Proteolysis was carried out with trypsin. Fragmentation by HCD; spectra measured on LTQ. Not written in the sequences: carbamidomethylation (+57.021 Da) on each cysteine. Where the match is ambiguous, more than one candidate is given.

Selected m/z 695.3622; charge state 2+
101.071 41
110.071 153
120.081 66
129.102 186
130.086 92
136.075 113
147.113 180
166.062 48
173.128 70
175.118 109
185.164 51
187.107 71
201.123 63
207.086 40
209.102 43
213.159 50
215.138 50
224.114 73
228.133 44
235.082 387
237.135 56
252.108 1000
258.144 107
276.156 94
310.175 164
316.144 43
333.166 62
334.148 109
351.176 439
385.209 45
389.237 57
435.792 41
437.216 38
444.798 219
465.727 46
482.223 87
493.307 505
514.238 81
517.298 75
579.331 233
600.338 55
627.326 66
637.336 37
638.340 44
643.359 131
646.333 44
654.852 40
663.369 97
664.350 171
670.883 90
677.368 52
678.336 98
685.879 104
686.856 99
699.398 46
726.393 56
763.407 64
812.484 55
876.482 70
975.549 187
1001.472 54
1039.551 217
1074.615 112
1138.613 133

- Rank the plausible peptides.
  NHVYLVM[+15.9949]GAIEK (prob. 99%)

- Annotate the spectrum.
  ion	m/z
imm(H)	110.071
y1-H2O	129.102
y1-NH3	130.086
imm(Y)	136.075
y1	147.113
internal LV-CO	185.164
internal LV	213.159
a2	224.114
b2-NH3	235.082
internal HV	237.135
b2	252.108
y2-H2O	258.144
y2	276.156
b3-H2O	333.166
b3-NH3	334.148
b3	351.176
y3	389.237
b7(2+)	437.216
b8(2+)	465.727
b4	514.238
y5	517.298
b5	627.326
y11(2+)	638.340
precursor-NH3(2+)	686.856
y7-CH4SO	699.398
b6	726.393
y7	763.407
y8-CH4SO	812.484
y8	876.482
y9-CH4SO	975.549
b9	1001.472
y9	1039.551
y10-CH4SO	1074.615
y10	1138.613

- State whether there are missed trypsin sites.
  It has none.

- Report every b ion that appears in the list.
  b2, b3, b4, b5, b6, b7, b8 and b9.

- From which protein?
  Nitrilase 1 (NIT1, P32961), residues 117 to 128; it is shared, with other genes numbering 2.